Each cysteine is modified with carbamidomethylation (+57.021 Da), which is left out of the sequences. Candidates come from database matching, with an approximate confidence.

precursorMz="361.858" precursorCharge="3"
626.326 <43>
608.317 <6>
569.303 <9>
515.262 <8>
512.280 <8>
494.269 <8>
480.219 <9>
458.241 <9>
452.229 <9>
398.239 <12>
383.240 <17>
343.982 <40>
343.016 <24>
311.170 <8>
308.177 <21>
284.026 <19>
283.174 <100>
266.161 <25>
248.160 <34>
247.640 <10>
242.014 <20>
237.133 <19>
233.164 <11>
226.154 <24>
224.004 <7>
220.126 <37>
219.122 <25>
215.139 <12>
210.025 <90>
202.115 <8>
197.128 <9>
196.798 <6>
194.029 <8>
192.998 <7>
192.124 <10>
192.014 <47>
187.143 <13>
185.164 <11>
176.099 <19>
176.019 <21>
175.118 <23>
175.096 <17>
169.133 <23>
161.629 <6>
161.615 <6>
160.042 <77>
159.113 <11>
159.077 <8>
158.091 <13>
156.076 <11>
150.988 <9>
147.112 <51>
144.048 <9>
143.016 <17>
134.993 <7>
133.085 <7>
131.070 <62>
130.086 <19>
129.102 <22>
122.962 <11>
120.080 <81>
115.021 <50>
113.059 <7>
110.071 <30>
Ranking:
#1 GGT[Dehydrated]LFGGEVHK (0.80)
#2 something unlisted (0.20)
Precursor neutral mass: 1082.552 Da
Matched peaks:
imm(H) 110.071
imm(F) 120.080
y1-H2O 129.102
y1-NH3 130.086
y1 147.112
y3 2+ 192.124
y4-H2O 2+ 247.640
y2-H2O 266.161
a4 283.174
b4 311.170
y3 383.240
b5 458.241
y4-H2O 494.269
y4 512.280
b6 515.262
y5 569.303
y6-H2O 608.317
y6 626.326

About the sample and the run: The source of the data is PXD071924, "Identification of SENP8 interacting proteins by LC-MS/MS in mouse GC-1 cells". The sample comes from Mus musculus. Conditions of this sample: strain: GC-1 spermatogonial cell line; material: cell lysate; extract: anti-Flag immunoprecipitation, in-gel digest. The digest was prepared with trypsin. Measured on Orbitrap Fusion Lumos. Processing: isotope clusters collapsed and converted to charge 1; other peaks left as measured.